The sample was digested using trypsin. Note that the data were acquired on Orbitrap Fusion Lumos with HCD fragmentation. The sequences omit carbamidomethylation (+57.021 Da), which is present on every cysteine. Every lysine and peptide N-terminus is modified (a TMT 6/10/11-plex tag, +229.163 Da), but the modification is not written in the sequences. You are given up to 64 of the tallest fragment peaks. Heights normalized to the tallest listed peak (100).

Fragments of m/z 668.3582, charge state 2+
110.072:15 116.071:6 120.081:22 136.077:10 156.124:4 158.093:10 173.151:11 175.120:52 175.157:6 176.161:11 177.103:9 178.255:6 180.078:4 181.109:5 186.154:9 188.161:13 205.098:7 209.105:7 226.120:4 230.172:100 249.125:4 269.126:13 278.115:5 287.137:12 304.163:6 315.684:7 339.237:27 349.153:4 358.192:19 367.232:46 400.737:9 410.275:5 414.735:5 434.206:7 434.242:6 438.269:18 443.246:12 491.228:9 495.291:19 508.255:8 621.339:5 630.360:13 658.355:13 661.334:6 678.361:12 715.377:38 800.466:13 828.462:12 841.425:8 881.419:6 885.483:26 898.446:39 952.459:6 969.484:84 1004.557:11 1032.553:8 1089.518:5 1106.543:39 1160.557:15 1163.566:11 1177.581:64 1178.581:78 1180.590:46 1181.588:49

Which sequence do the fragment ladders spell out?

Converting the precursor at m/z 668.3582 (2+) to neutral mass gives 1334.702 Da.

Beginning at water plus a proton (19.018), read the y ions from the C-terminus:
y1 175.120: +156.102 = R
y2 304.163: +129.043 = E
y4 508.255: +204.092 = perhaps F + G (order unknown)
y5 621.339: +113.084 = L/I
y6 678.361: +57.022 = G
y7 841.425: +163.064 = Y
y8 898.446: +57.021 = G
y9 969.484: +71.038 = A
MH+ - last y ion: 366.23 = H with the terminal +229.16

b-ion series, N-terminus onward, starting at 1.007 (a proton):
b1 367.232: +366.225 = H with the terminal +229.16
b2 438.269: +71.037 = A
b3 495.291: +57.022 = G
b4 658.355: +163.064 = Y
b5 715.377: +57.022 = G
b6 828.462: +113.085 = L/I
b7 885.483: +57.021 = G
b8 1032.553: +147.070 = F
From the last b ion up to MH+ less water: 285.15 = perhaps E + R, or V + W (order unknown)

Assigned peptide HAGYGLGFER, theoretical mass 1334.693 Da. Note that the steps do not separate L from I.

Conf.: 99%
Explained peaks: 110.07 imm. H, 120.08 imm. F, 136.08 imm. Y, 158.09 y1-NH3, 175.12 y1, 177.10 internal GF-CO, 205.10 internal GF, 230.17 intact tag, 278.12 internal GYG, 287.14 y2-NH3, 304.16 y2, 339.24 a1, 349.15 internal AGYG, 358.19 b5^2, 367.23 b1, 410.28 a2, 414.74 b6^2, 434.21 y3-NH3, 434.24 b7-H2O^2, 438.27 b2, 443.25 b7^2, 491.23 y4-NH3, 495.29 b3, 508.26 y4, 621.34 y5, 630.36 a4, 658.36 b4, 661.33 y6-NH3, 678.36 y6, 715.38 b5, 800.47 a6, 828.46 b6, 841.43 y7, 881.42 y8-NH3, 885.48 b7, 898.45 y8, 952.46 y9-NH3, 969.48 y9, 1004.56 a8, 1032.55 b8